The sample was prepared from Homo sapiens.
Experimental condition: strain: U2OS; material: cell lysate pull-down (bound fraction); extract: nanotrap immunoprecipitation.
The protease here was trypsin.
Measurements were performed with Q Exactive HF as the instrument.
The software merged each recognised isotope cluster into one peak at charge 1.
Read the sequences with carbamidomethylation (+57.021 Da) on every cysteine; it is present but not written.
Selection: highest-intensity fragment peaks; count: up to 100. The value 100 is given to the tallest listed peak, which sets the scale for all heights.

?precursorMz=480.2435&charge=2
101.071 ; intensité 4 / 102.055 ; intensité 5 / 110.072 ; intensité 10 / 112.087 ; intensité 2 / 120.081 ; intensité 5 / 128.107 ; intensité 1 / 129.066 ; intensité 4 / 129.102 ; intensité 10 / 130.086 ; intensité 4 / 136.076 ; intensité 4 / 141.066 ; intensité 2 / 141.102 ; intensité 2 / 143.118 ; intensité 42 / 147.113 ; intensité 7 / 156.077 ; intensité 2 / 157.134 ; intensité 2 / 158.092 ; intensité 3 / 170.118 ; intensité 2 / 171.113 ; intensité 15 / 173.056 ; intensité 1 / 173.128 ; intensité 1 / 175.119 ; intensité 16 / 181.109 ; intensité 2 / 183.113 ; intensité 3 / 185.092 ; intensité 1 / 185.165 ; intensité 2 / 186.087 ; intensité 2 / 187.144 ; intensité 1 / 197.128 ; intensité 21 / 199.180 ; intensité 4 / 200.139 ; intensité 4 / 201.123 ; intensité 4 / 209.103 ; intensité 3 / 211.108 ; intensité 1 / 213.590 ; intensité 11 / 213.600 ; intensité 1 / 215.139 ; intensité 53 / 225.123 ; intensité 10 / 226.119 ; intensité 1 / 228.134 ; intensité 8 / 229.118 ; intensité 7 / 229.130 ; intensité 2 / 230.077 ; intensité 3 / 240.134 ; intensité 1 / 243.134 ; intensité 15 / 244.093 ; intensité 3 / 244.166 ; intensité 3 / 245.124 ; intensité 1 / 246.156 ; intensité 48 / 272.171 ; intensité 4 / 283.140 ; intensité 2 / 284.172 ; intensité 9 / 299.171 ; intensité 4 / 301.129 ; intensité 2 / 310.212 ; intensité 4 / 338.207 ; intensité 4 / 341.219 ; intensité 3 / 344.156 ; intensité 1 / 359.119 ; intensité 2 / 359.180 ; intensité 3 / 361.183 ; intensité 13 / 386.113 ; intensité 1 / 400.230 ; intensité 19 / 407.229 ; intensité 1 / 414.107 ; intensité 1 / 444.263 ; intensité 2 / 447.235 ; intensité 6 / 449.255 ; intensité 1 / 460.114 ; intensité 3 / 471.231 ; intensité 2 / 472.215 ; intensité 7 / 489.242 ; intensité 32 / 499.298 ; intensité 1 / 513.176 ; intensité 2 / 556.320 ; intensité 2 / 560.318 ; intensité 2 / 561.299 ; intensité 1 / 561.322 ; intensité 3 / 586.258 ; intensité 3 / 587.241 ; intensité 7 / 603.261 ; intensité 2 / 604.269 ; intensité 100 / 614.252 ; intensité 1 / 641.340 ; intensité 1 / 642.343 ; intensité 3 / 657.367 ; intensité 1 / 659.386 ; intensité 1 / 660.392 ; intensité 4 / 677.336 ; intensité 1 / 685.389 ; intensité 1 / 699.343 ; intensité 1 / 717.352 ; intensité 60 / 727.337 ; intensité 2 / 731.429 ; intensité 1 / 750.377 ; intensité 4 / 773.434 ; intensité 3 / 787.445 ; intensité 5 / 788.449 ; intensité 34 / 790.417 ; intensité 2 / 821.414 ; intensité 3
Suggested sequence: ELIDQDAR
ID confidence: very high, 99%
Monoisotopic mass: 958.4720 Da
Precursor error: +0.5 ppm
Bond coverage: 6 of 7
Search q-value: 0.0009
Peptide ends: one end was not made by the enzyme
Residues whose order the peaks leave open: E1-L2
Assigned peaks: 101.071: immonium Q, 102.055: a1, 112.087: immonium R-NH3, 158.092: y1-NH3, 175.119: y1, 201.123: internal-ID-CO, 215.139: a2, 225.123: b2-H2O, 229.118: internal-ID, 229.130: y2-NH3, 243.134: b2, 244.093: internal-DQ, 245.124: y4²⁺, 246.156: y2, 338.207: b3-H2O, 344.156: y3-NH3, 359.119: internal-DQD, 359.180: y6²⁺, 361.183: y3, 471.231: y4-H2O, 472.215: y4-NH3, 489.242: y4, 586.258: y5-H2O, 587.241: y5-NH3, 604.269: y5, 699.343: y6-H2O, 717.352: y6